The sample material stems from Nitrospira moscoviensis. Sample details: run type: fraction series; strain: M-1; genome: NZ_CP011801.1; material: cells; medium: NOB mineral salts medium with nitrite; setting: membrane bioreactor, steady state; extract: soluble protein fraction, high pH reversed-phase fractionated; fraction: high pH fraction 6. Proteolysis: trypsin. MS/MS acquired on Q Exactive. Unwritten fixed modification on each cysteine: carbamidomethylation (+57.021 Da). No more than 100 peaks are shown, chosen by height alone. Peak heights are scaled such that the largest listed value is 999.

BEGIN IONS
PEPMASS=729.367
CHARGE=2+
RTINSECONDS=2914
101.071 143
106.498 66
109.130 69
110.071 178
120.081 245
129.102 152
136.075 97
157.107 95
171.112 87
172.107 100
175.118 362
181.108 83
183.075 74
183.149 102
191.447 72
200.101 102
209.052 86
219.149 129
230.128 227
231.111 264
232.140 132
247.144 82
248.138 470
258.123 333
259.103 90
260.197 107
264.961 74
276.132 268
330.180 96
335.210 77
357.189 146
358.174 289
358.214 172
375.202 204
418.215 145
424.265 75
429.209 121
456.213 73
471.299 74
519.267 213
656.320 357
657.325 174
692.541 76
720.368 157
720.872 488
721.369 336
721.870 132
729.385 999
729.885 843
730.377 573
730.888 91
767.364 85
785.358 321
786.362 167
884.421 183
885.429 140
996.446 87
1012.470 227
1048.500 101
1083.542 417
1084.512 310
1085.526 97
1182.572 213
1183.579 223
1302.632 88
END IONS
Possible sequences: {"QFVAQVEHTWGR": 0.99}
PTMs: none
Monoisotopic mass: 1456.7211 Da
Backbone bonds with an ion: 9 of 11
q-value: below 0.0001
Source protein: 3-oxoacyl-(Acyl-carrier-protein) reductase (fabG, A0A0K2GHN6)
Residues the ladder does not order: Q1-F2, A4-Q5
Annotated peaks: a1 (101.071) | immonium H (110.071) | immonium F (120.081) | y1-18 (157.107) | internal VA (171.112) | internal AQ-28 (172.107) | y1 (175.118) | internal AQ (200.101) | internal FV-28 (219.149) | y2 (232.140) | internal FV (247.144) | a2 (248.138) | b2-18 (258.123) | b2-17 (259.103) | b2 (276.132) | b3-18 (357.189) | b3-17 (358.174) | b3 (375.202) | y3 (418.215) | b4-17 (429.209) | y4 (519.267) | y5 (656.320) | y5 isotope (657.325) | parent-18^2 (720.368) | y6-18 (767.364) | y6 (785.358) | y6 isotope (786.362) | y7 (884.421) | y7 isotope (885.429) | y9 (1083.542) | y10 (1182.572) | y10 isotope (1183.579)